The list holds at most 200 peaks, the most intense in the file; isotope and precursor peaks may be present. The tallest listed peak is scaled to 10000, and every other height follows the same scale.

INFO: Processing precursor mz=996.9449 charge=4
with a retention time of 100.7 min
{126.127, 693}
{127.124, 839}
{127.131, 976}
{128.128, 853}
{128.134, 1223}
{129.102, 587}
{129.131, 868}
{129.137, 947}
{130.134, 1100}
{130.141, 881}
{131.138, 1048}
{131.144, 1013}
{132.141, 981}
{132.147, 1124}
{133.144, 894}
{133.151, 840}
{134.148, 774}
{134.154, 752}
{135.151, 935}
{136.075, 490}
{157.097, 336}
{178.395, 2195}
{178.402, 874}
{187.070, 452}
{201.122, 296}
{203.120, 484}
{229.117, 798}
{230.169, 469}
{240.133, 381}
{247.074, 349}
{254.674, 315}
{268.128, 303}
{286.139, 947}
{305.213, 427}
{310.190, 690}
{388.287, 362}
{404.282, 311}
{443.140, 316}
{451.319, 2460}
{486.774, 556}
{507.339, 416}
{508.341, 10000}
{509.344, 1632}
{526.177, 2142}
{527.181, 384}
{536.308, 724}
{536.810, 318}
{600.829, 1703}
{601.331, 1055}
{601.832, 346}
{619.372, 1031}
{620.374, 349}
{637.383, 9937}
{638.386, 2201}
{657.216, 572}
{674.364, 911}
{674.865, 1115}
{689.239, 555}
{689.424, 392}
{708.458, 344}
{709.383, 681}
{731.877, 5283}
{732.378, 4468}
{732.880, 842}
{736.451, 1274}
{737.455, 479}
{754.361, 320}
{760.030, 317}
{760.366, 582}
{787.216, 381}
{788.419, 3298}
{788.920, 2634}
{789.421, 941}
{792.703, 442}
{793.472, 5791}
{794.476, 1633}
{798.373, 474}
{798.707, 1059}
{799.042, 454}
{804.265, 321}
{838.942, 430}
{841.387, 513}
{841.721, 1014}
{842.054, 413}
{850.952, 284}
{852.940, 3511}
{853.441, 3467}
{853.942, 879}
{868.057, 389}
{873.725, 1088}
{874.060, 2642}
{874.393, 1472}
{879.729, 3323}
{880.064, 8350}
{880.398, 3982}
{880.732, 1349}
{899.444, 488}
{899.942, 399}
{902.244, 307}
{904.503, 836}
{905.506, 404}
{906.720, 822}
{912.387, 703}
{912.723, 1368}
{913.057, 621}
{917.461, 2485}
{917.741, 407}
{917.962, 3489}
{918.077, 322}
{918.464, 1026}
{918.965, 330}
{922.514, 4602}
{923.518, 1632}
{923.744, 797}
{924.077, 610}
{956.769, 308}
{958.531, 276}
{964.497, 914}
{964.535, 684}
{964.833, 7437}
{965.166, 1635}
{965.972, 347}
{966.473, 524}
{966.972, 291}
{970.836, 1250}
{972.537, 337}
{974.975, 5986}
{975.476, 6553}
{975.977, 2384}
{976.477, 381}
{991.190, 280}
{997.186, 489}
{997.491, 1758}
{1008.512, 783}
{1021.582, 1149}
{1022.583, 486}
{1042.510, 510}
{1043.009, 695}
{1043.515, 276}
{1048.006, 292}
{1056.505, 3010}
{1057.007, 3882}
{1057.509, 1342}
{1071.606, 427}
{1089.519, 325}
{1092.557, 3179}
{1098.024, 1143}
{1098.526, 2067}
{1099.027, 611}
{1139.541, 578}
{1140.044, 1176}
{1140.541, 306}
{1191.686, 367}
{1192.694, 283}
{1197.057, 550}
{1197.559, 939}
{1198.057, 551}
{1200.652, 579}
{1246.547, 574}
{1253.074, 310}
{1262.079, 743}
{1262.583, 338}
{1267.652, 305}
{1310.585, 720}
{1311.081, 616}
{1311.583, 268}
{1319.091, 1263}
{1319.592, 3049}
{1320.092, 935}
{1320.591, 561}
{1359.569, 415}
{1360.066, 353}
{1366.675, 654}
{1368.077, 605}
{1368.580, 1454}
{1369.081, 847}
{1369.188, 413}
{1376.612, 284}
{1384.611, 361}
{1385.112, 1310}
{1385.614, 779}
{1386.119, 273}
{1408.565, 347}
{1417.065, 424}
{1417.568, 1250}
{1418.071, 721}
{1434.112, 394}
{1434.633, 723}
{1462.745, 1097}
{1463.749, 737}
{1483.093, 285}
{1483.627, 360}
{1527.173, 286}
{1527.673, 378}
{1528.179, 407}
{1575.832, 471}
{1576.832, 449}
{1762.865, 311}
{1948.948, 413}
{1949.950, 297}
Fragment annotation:
y1 451.32
y2 508.34
y2^2+ 254.67
y3 637.38
y4 736.45
y5 793.47
y6 922.51
y7 1021.58
y9 1267.65
b1 404.28
b3 689.42
b6 972.54
b6^2+ 486.77
b7 1071.61
b7^2+ 536.31
b8 1200.65
b8^2+ 600.83
b9^2+ 674.36
b10 1462.75
b10^2+ 731.88
b11 1575.83
b11^2+ 788.42
b12^2+ 852.94
b13^2+ 917.46
b14 1948.95
b14^2+ 974.98
b15^2+ 1056.51
b20^2+ 1417.07
y3-H2O 619.37
y3-H2O^2+ 310.19
y6-H2O 904.50
b14-H2O^2+ 965.97
b16-H3PO4^2+ 1098.02
b20-H3PO4^2+ 1368.08
b20-NH3^2+ 1408.57
internal-GV-CO 129.10
internal-GV 157.10
internal-GE 187.07
internal-EV-CO 201.12
internal-EV 229.12
internal-DM 247.07
internal-GEV-H2O 268.13
internal-GEV 286.14
imm. Y 136.08
tag ion 305.21
reporter ion 126.13
reporter ion 127.12
reporter ion 127.13
reporter ion 128.13
reporter ion 128.13
reporter ion 129.13
reporter ion 129.14
reporter ion 130.13
reporter ion 130.14
reporter ion 131.14
reporter ion 131.14
reporter ion 132.14
reporter ion 132.15
reporter ion 133.14
reporter ion 133.15
reporter ion 134.15
reporter ion 134.15
reporter ion 135.15
y2 13C 509.34
b7^2+ 13C 536.81
b8^2+ 13C 601.33
b8^2+ 13C2 601.83
y3-H2O 13C 620.37
y3 13C 638.39
b9^2+ 13C 674.87
b10^2+ 13C 732.38
b10^2+ 13C2 732.88
y4 13C 737.46
b11^2+ 13C 788.92
b11^2+ 13C2 789.42
y5 13C 794.48
b12^2+ 13C 853.44
b12^2+ 13C2 853.94
y6-H2O 13C 905.51
b13^2+ 13C 917.96
b13^2+ 13C2 918.46
b13^2+ 13C3 918.97
y6 13C 923.52
b14-H2O^2+ 13C 966.47
b14-H2O^2+ 13C2 966.97
b14^2+ 13C 975.48
b14^2+ 13C2 975.98
b14^2+ 13C3 976.48
y7 13C 1022.58
b15^2+ 13C 1057.01
b15^2+ 13C2 1057.51
b16-H3PO4^2+ 13C 1098.53
b16-H3PO4^2+ 13C2 1099.03
b20-H3PO4^2+ 13C 1368.58
b20-H3PO4^2+ 13C2 1369.08
b20^2+ 13C 1417.57
b20^2+ 13C2 1418.07
b10 13C 1463.75
b11 13C 1576.83
b14 13C 1949.95
Leading candidate: [+304.2071]-VREPGEVEFDIEEDYT[+79.9663]T[+79.9663]DEDMVEGVEGK[+304.2071] [almost certain, 98%]
Chemical formula: C152[13C]14H258N34[15N]4O68P2S
Monoisotopic mass: 3983.7446 Da
Explained intensity: 62%
Backbone bonds with an ion: 21 of 27
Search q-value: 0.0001
Protein: Histone lysine demethylase PHF8 (PHF8, Q9UPP1)
Location: 690-717
Residues whose order the peaks leave open: R2-E3, P4-E6, T16-E19

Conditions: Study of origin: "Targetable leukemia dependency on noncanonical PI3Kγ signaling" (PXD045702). The biological source of the sample is Homo sapiens. enzyme=trypsin. The peptide ions were fragmented by HCD; the mass spectrometer was Orbitrap Fusion Lumos.